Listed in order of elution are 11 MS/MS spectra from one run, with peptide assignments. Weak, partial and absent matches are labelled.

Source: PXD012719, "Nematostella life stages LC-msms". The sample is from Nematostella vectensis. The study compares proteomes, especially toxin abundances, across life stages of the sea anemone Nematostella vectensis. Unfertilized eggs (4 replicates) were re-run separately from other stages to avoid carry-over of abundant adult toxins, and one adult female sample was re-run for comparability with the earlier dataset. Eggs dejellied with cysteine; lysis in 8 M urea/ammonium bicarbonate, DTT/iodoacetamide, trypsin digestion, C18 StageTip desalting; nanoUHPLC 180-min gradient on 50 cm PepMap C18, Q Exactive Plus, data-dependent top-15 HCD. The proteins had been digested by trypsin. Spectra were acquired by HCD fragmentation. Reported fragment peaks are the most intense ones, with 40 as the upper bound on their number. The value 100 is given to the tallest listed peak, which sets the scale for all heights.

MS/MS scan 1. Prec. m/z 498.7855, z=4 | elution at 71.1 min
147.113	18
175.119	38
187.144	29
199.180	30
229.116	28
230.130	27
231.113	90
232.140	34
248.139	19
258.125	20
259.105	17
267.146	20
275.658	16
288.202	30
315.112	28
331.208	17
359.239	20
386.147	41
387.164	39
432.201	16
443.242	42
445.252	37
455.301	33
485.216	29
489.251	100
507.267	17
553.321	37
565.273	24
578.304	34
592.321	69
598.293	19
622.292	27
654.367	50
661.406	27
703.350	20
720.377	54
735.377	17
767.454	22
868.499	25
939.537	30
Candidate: KTNPHIFTIATLTGHAIR with an M+1 precursor (confident, 99%)
Formula: C90H147N27O24 | Theoretical neutral mass: 1990.1112 Da | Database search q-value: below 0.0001 | Precursor neutral mass: 1991.113 Da (M+1 peak)
Explained peaks:
- y1+, 175.119
- y2+, 288.202
- y3+, 359.239
- y5+, 553.321
- b5+, 578.304
- y6+, 654.367
- y7+, 767.454
- y8+, 868.499
- y9+, 939.537

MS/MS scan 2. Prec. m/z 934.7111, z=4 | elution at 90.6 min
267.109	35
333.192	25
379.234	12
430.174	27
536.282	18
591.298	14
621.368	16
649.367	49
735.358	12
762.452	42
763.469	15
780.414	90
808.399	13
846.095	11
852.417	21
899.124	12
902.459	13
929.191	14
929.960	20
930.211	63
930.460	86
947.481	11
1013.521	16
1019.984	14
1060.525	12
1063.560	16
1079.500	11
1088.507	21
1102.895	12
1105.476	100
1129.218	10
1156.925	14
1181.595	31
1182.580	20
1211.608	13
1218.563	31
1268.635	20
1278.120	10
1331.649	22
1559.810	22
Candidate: EHYKEGDEIVIC[+57.0215]HVSELHPPALPHALATEEWK with an M+1 precursor (fairly confident, 90%)
Formula: C168H252N44O51S | Theoretical neutral mass: 3733.8199 Da | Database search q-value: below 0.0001 | Precursor neutral mass: 3734.815 Da (M+1 peak)
Explained peaks:
- b2+, 267.109
- y2+, 333.192
- internal-PPAL, 379.234
- b3+, 430.174
- y10++, 591.298
- y14++, 780.414
- p-H2O++++, 929.960
- p-NH3++++, 930.211
- y8-NH3+, 930.460
- y8+, 947.481
- y18++, 1013.521
- b17++, 1019.984
- b18-H2O++, 1079.500
- b18++, 1088.507
- y30+++, 1156.925
- y10+, 1181.595
- y21++, 1211.608
- b22-H2O++, 1268.635
- y14+, 1559.810

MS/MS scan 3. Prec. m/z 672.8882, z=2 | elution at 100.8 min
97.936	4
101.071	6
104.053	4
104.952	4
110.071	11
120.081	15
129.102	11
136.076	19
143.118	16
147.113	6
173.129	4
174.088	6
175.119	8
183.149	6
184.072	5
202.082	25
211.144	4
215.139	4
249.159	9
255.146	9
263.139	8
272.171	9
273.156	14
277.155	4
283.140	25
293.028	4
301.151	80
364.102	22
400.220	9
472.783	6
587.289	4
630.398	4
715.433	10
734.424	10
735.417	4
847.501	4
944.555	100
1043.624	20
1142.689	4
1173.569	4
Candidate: NSVVPISYLVPR with an M+1 precursor (confident, 99%)
Formula: C62H102N16O17 | Theoretical neutral mass: 1342.7609 Da | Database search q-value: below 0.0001 | Precursor neutral mass: 1343.762 Da (M+1 peak)
Explained peaks:
- Imm-Y, 136.076
- a2+, 174.088
- y1+, 175.119
- internal-PI-CO, 183.149
- b2-H2O+, 184.072
- b2+, 202.082
- internal-PI, 211.144
- internal-YL-CO, 249.159
- y2-NH3+, 255.146
- y2+, 272.171
- a3+, 273.156
- internal-YL, 277.155
- b3-H2O+, 283.140
- b3+, 301.151
- b4+, 400.220
- y8++, 472.783
- y6+, 734.424
- y7+, 847.501
- y8+, 944.555
- y9+, 1043.624
- y10+, 1142.689

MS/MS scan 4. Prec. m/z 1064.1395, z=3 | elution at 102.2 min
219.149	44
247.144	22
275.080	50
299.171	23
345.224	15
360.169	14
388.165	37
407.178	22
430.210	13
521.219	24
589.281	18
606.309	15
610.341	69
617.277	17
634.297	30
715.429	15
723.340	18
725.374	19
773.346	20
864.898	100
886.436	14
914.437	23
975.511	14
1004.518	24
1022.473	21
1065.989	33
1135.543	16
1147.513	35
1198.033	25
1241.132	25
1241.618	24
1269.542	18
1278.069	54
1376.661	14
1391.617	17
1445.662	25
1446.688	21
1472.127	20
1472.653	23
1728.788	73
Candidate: FVC[+57.0215]NIC[+57.0215]TYSSEVPADYFC[+57.0215]HLDHQGLR with an M+2 precursor (confident, 99%)
Formula: C139H202N38O43S3 | Theoretical neutral mass: 3187.3950 Da | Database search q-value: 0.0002 | Precursor neutral mass: 3189.397 Da (M+2 peak)
Explained peaks:
- a2+, 219.149
- b2+, 247.144
- internal-C[+57.0215]N, 275.080
- internal-QGL, 299.171
- y3+, 345.224
- internal-C[+57.0215]NI, 388.165
- b3+, 407.178
- b4+, 521.219
- a5+, 606.309
- y5+, 610.341
- b5-NH3+, 617.277
- b5+, 634.297
- y11++, 723.340
- y6+, 725.374
- y14++, 864.898
- y15++, 914.437
- y8+, 975.511
- y17++, 1022.473
- y18++, 1065.989
- y9+, 1135.543
- y19++, 1147.513
- y20++, 1198.033
- y21-NH3++, 1269.542
- y21++, 1278.069
- y23++, 1391.617
- y11+, 1445.662
- y14+, 1728.788

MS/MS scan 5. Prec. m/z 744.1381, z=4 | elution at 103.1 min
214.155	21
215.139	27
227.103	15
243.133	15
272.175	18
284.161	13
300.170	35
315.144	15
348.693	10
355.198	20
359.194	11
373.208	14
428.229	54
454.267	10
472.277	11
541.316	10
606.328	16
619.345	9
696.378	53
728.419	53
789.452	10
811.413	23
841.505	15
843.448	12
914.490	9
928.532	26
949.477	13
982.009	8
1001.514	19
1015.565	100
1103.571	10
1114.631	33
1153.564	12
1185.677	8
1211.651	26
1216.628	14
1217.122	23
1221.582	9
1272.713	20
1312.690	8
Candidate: IWQIPESGVAQNHSLTPLSAFPLHSSR with an M+1 precursor (fairly confident, 90%)
Formula: C134H206N38O39 | Theoretical neutral mass: 2971.5304 Da | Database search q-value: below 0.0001 | Precursor neutral mass: 2972.523 Da (M+1 peak)
Explained peaks:
- a2+, 272.175
- b2+, 300.170
- y6++, 348.693
- b3+, 428.229
- b4+, 541.316
- y11++, 606.328
- y6+, 696.378
- y23+++, 811.413
- y7+, 843.448
- y8+, 914.490
- y18++, 982.009
- y9+, 1001.514
- y21++, 1103.571
- y11+, 1211.651
- y23++, 1216.628
- y23++ isotope, 1217.122
- y12+, 1312.690

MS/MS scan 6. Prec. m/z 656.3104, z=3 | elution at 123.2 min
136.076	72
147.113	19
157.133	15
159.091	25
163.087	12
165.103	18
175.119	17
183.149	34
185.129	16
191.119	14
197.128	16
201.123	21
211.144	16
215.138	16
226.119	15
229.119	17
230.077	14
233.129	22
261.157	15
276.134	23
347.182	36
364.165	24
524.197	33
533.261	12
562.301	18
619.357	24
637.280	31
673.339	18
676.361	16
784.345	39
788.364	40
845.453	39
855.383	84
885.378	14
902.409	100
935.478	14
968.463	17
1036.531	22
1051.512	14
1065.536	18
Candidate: [+43.0058]-FRPTQDNPLAFLC[+57.0215]GC[+57.0215]K (fairly confident, 85%)
Formula: C85H131N25O25S2 | Theoretical neutral mass: 1965.9189 Da | Error: -4.9 ppm | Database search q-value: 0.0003 | Precursor neutral mass: 1965.909 Da
Explained peaks:
- y1+, 147.113
- internal-LA-CO, 157.133
- a1+, 163.087
- internal-PL-CO, 183.149
- internal-LA, 185.129
- internal-PL, 211.144
- internal-DN, 230.077
- internal-FL, 261.157
- b2+, 347.182
- y3+, 364.165
- y4+, 524.197
- y9++, 533.261
- y5+, 637.280
- b5+, 673.339
- y6+, 784.345
- b6+, 788.364
- y7+, 855.383
- b7-NH3+, 885.378
- b7+, 902.409
- y8+, 968.463

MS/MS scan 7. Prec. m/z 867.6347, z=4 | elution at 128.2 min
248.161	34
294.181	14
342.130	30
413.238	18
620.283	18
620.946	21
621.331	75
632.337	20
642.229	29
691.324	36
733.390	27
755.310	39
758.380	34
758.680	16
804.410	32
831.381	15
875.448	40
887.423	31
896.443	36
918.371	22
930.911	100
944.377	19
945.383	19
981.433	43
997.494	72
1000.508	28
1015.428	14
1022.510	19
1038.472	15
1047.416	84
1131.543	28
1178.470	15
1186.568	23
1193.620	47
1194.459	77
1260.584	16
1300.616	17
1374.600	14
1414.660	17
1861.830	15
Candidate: NTC[+57.0215]EHIYEFPTLTPDEMQEMIEHPFETK with an M+1 precursor (fairly confident, 90%)
Formula: C152H224N36O51S3 | Theoretical neutral mass: 3465.5203 Da | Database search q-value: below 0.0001 | Precursor neutral mass: 3466.510 Da (M+1 peak)
Explained peaks:
- y2+, 248.161
- internal-PDE, 342.130
- internal-PTLT, 413.238
- y15+++, 620.946
- y5+, 621.331
- b5+, 642.229
- b6+, 755.310
- y6+, 758.380
- y7+, 887.423
- b7+, 918.371
- y15++, 930.911
- y16++, 981.433
- y8+, 1000.508
- b8+, 1047.416
- y9+, 1131.543
- y10+, 1260.584

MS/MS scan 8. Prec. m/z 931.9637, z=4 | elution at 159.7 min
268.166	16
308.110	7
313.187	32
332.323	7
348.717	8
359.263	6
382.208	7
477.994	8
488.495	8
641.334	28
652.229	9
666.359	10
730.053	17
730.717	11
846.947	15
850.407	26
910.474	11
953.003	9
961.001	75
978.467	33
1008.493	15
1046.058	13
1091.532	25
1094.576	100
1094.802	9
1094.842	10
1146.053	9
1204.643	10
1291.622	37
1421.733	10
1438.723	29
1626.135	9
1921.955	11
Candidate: MEDTLWQGLTDMLPGLPMGITAENLAEKYNITR with an M+3 precursor (tentative, 60%)
Precursor neutral mass: 3723.826 Da (M+3 peak)
Explained peaks:
- internal-LPG, 268.166
- y5+, 666.359
- y20+++, 730.053
- y15++, 846.947
- y17++, 961.001
- y19++, 1046.058
- y20++, 1094.576
- y10-NH3+, 1204.643
- y12+, 1421.733

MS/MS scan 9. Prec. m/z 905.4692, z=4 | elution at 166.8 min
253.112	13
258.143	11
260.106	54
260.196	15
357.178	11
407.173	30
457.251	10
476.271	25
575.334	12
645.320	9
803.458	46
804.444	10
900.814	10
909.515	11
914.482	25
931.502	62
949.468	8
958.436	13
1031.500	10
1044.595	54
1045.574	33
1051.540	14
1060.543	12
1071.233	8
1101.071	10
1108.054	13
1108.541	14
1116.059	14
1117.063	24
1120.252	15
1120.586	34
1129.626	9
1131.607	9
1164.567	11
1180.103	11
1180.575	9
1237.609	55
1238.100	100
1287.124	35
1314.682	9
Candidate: MQFLGYHLNIAEVGARMEGLQ[+0.9840]DVIQDIVSEIK with an M+1 precursor (tentative, 50%); alternatively MQFLGYHLNIAEVGARMEGLQDVIQDIVSEIK with an M+2 precursor (doubtful, 35%)
A deamidated peptide is hard to tell from a heavier isotope of the unmodified one.
Precursor neutral mass: 3617.848 Da (M+1 peak)
Explained peaks for the leading candidate:
- b2+, 260.106
- y2+, 260.196
- internal-IQD, 357.178
- b3+, 407.173
- y8-H2O++, 457.251
- y4+, 476.271
- y5+, 575.334
- y7+, 803.458
- y25+++, 914.482
- y8+, 931.502
- y9+, 1044.595
- y19++, 1051.540
- y29+++, 1071.233
- y20++, 1101.071
- b20++, 1116.059
- y30+++, 1120.252
- y30+++ isotope, 1120.586
- b21++, 1180.575
- b22++, 1238.100
- y24++, 1314.682

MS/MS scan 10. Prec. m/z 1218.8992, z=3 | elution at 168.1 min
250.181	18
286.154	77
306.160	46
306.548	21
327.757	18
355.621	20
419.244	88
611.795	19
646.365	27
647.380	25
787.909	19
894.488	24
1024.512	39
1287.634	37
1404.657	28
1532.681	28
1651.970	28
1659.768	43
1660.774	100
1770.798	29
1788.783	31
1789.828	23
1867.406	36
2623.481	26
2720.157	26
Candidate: VWLDTNQYQQDMAATVQGAEDTYETFNILMR with an M+3 precursor (tentative, 55%)
Precursor neutral mass: 3653.676 Da (M+3 peak)
Explained peaks:
- b2+, 286.154
- y2+, 306.160
- y3+, 419.244
- y5+, 646.365
- y7+, 894.488
- y10+, 1287.634
- y14+, 1659.768
- y14+ isotope, 1660.774
- y15-NH3+, 1770.798

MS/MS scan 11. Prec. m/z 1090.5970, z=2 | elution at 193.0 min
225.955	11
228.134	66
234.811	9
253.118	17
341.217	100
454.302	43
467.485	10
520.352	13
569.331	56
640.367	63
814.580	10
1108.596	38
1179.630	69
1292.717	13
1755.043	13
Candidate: [+43.0058]-AILLDAFTIAGSDEVTFILK (tentative, 40%)
Precursor neutral mass: 2179.179 Da
Explained peaks:
- b2+, 228.134
- b3+, 341.217
- b4+, 454.302
- y4+, 520.352
- b5+, 569.331
- b6+, 640.367
- y10+, 1108.596
- y11+, 1179.630
- y12+, 1292.717